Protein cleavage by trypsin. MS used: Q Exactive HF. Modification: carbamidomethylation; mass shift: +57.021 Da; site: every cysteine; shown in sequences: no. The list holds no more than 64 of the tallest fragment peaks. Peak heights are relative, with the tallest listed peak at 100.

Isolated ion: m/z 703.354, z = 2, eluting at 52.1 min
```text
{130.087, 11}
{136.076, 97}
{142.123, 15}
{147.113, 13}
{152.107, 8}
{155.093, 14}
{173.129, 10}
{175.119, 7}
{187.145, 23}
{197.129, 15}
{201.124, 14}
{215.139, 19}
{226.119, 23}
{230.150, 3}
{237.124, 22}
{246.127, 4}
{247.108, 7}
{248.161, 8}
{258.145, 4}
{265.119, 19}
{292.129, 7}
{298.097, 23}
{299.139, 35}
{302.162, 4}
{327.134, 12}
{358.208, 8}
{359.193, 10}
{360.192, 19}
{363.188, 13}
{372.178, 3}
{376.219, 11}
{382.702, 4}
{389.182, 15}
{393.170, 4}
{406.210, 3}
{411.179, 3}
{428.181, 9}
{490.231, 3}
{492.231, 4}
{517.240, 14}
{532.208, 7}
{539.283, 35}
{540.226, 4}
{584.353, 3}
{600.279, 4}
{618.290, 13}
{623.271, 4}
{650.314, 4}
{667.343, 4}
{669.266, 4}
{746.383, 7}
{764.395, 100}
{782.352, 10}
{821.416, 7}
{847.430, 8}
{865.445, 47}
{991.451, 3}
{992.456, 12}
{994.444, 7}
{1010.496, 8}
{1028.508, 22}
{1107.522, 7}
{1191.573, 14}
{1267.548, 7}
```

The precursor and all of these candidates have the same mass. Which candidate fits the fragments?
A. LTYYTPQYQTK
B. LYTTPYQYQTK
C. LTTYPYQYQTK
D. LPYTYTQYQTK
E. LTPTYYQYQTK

A
Matched b and y ions per candidate: 11 for A, 6 for B, 7 for C, 5 for D and 7 for E.

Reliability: very strong, 99%
Ion assignments: {"764.395": "y6", "136.076": "immonium Y", "865.445": "y7", "539.283": "y4", "299.139": "internal YY-CO", "187.145": "a2", "226.119": "internal PQ", "1028.508": "y8", "237.124": "internal TY-CO", "215.139": "b2", "265.119": "internal TY", "360.192": "b3-H2O", "197.129": "b2-H2O", "389.182": "internal PQY", "1191.573": "y9", "517.240": "internal PQYQ", "147.113": "y1", "618.290": "internal PQYQT", "327.134": "internal YY", "376.219": "y3", "130.087": "y1-NH3", "359.193": "y3-NH3", "428.181": "internal TYY", "248.161": "y2", "358.208": "y3-H2O", "847.430": "y7-H2O", "1010.496": "y8-H2O", "746.383": "y6-H2O", "292.129": "internal QY", "247.108": "internal TY-H2O", "667.343": "y5", "650.314": "y5-NH3", "382.702": "y6(2+)", "230.150": "y2-H2O", "490.231": "internal YTPQ"}
Probably mixed in: HCIEELMESEK, 2+, precursor 702.81. Ions: b2 298.097, y3 363.188, b3 411.179, y4 492.231, b4 540.226, y5 623.271, b5 669.266, b6 782.352, y8 994.444, y9 1107.522